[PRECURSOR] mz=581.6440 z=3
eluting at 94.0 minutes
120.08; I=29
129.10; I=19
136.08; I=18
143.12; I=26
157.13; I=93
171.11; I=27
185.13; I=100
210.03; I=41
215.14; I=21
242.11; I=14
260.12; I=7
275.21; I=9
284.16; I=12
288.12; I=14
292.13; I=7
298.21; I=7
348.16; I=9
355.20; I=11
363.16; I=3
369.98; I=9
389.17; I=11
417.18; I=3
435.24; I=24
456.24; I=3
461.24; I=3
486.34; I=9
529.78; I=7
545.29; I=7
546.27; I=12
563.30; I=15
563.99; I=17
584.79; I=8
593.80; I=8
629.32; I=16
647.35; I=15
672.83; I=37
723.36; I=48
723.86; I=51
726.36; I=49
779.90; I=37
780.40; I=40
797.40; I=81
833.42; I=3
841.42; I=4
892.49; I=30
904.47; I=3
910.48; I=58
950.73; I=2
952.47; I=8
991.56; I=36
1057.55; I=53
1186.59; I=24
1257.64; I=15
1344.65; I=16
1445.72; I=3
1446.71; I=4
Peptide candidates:
  IALTSAEFLAYQC[Carbamidomethyl]KK [high, 99%]
Chemical formula: C79H127N19O23S | Calculated mass: 1741.9073 Da | Order not fixed by the main ion series: I1-A2
What each peak is:
y2+: 275.21
y3+: 435.24
y4+: 563.30
y5+: 726.36
y6+: 797.40
y7+: 910.48
y8+: 1057.55
y9+: 1186.59
y9++: 593.80
y10+: 1257.64
y10++: 629.32
y11+: 1344.65
y11++: 672.83
y12+: 1445.72
y12++: 723.36
y13++: 779.90
b2+: 185.13
b3+: 298.21
y1-H2O+: 129.10
y4-H2O+: 545.29
y4-NH3+: 546.27
y9-H2O++: 584.79
a2+: 157.13
internal LT: 215.14
internal TSA-H2O: 242.11
internal TSA: 260.12
internal SAE: 288.12
internal YQ: 292.13
internal AEF: 348.16
internal AYQ: 363.16
internal TSAE: 389.17
internal AEFL: 461.24
imm(F): 120.08
imm(Y): 136.08
y12++ isotope: 723.86
y13++ isotope: 780.40

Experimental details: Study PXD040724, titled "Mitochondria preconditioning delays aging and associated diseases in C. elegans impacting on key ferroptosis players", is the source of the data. Species: Caenorhabditis elegans. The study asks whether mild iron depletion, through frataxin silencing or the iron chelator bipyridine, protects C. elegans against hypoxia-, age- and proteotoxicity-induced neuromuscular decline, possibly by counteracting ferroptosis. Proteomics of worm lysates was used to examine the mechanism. Protease: trypsin. Spectra were acquired on Q Exactive.